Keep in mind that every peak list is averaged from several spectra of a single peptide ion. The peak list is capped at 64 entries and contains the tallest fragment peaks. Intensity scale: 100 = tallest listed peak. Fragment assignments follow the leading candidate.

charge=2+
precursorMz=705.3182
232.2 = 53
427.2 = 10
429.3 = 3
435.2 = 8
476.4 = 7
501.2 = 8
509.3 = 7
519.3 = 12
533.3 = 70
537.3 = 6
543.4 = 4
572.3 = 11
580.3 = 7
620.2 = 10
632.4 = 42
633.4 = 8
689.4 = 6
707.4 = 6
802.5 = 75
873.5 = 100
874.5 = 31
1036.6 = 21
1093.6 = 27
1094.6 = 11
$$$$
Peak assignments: 873.5 [y9]; 802.5 [y8]; 533.3 [y5]; 232.2 [y2]; 632.4 [y6]; 874.5 [y9 isotope]; 1093.6 [y11]; 1036.6 [y10]; 519.3 [b6-H2O]; 1094.6 [y11 isotope]; 633.4 [y6 isotope]; 509.3 [a6]; 476.4 [y4]; 580.3 [a7]; 537.3 [b6]; 689.4 [b8-H2O]; 707.4 [b8]
Rank 1: DGGSGYAVAVGEDGR
Assignment confidence: firm
PTMs: none
Molecular formula: C57H88N18O24
Monoisotopic mass: 1408.6219 Da
Residues the ladder does not order: D1-S4, E12-D13, G14-R15

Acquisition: The sample was taken from Zea mays. Fragmentation | HCD. Fragment tolerance: 0.5 m/z.